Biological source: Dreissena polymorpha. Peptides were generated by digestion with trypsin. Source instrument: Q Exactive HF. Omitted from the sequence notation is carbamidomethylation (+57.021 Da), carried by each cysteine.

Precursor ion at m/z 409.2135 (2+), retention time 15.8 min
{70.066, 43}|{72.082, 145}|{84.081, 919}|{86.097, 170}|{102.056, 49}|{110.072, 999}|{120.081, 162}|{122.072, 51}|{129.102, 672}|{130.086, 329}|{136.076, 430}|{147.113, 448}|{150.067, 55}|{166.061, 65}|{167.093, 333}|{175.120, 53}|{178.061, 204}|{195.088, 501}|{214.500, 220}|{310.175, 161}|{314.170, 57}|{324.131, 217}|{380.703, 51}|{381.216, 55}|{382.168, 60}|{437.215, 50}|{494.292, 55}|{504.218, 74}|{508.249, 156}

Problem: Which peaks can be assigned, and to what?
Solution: immonium K-NH3 84.081; immonium L/I 86.097; immonium E 102.056; immonium H 110.072; y1-H2O 129.102; y1-NH3 130.086; immonium Y 136.076; y1 147.113; a2 167.093; b2 195.088; y2 310.175; ELA internal 314.170; b3 324.131; y6++ 380.703; y3 381.216; b4 437.215; y4 494.292; b5 508.249

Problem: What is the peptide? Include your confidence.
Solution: GHELAYK
P(correct): 0.99

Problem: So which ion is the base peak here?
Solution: The m/z 110.072 peak is immonium H, meaning the immonium ion of histidine.

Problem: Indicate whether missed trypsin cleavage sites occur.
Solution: Missed cleavages: none.

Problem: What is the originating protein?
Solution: Propionyl-CoA carboxylase alpha chain, mitochondrial (DPMN_138067, A0A9D4JEA1), residues 350 to 356.